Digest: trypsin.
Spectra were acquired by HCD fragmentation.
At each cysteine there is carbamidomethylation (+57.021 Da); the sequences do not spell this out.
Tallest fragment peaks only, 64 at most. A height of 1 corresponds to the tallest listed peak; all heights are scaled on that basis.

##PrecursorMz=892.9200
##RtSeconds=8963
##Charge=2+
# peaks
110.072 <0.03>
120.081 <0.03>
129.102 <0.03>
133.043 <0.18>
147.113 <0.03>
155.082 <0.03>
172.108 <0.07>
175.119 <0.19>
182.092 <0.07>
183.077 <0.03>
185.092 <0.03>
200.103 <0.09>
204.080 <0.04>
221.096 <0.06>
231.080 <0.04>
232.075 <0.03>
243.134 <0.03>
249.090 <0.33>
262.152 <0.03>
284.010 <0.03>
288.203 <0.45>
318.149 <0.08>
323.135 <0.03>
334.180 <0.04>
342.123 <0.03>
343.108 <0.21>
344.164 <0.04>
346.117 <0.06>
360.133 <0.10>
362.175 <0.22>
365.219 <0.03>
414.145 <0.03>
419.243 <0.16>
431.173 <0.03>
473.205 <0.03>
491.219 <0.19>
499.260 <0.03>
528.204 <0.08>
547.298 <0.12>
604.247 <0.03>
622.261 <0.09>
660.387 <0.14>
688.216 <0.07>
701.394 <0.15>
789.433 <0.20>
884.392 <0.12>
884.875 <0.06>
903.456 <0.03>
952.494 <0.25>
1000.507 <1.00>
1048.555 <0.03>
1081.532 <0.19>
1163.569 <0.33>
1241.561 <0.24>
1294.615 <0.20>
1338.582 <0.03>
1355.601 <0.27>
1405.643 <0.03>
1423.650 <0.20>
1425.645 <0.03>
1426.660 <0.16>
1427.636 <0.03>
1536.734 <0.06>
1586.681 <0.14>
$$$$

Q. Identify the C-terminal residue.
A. That is arginine (R).

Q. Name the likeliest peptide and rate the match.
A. M(+15.99)TIEMYPSDQVADLR - 90%

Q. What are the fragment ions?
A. 175.119 [y1] | 185.092 [b2-CH4SO] | 221.096 [a2] | 231.080 [b2-H2O] | 243.134 [int IE] | 249.090 [b2] | 288.203 [y2] | 334.180 [a3] | 344.164 [b3-H2O] | 362.175 [b3] | 473.205 [b4-H2O] | 491.219 [b4] | 604.247 [b5-H2O] | 622.261 [b5] | 701.394 [y6] | 884.392 [prec-NH3++] | 903.456 [y8] | 1000.507 [y9] | 1163.569 [y10] | 1294.615 [y11] | 1405.643 [y12-H2O] | 1423.650 [y12] | 1536.734 [y13]

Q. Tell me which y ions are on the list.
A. y1, y2, y6, y8, y9, y10, y11, y12 and y13.